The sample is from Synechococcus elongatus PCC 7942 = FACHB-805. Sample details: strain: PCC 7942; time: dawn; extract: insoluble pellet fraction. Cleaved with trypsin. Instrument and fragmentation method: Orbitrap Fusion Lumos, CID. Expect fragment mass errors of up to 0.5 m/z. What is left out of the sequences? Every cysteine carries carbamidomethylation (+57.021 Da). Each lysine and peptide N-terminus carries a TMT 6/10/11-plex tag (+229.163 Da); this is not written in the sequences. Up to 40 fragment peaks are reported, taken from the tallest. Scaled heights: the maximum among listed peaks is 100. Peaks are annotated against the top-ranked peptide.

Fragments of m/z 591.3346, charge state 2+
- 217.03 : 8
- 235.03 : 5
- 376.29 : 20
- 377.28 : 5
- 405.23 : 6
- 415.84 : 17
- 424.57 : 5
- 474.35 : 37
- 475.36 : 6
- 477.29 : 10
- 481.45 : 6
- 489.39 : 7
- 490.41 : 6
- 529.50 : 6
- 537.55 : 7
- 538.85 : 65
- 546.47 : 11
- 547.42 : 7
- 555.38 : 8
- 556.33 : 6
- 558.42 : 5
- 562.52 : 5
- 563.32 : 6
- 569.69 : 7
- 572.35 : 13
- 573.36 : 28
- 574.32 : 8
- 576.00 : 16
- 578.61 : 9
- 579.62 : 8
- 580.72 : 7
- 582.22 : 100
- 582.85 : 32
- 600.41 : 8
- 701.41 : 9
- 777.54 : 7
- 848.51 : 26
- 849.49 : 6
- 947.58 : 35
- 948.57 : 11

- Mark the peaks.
  235.03,y2
600.41,b4
701.41,b5
848.51,b6
947.58,b7
217.03,y2-H2O
572.35,a4
849.49,b6 isotope
948.57,b7 isotope

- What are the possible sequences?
  LGTVTFVES
Chance of being right: 98%

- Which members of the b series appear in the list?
  b4, b5, b6 and b7.

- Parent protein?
  Phycobiliprotein ApcE (apcE, P28035, Synechococcus sp.), residues 108 to 116.